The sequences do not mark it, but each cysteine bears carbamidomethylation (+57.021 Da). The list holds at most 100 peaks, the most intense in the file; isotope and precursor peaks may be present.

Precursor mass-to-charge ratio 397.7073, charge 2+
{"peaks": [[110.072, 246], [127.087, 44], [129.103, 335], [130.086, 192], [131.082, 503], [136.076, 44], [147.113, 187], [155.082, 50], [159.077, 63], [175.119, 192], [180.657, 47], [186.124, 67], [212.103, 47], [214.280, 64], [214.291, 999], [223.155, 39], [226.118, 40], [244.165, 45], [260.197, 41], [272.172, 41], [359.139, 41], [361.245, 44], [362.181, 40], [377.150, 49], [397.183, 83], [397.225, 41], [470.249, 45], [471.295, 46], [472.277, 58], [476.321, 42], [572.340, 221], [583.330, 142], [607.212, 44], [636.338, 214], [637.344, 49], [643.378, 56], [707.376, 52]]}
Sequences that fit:
- SAM[+15.9949]QTLK (confidence 99%)
Modified residues: oxidation on M3; Monoisotopic mass: 793.4004 Da; Mass error: -0.4 ppm; Explained intensity: 47%; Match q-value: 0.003; From protein: Integrin alpha-4 (ITGA4, P13612); Protein positions: 868-874; Taxon: Homo sapiens; Stretches of unproven order: M3-Q4
Peaks accounted for: 129.103 = y1-H2O, 130.086 = y1-NH3, 131.082 = a2, 147.113 = y1, 159.077 = b2, 260.197 = y2, 359.139 = int(M[+15.9949]QT-H2O), 361.245 = y3, 377.150 = int(M[+15.9949]QT), 471.295 = y4-H2O, 472.277 = y4-NH3, 572.340 = y5-CH4SO, 636.338 = y5, 637.344 = y5 iso1, 643.378 = y6-CH4SO, 707.376 = y6

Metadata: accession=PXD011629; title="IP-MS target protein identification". Antibody cross-linked to CNBr-activated Sepharose 4B, pull-down from membrane or nuclear extracts; target band excised from Coomassie-stained SDS-PAGE, in-gel digested; LC-MS/MS on Q Exactive or LTQ Orbitrap Velos. Digestion protease: trypsin. Peptides were fragmented with HCD.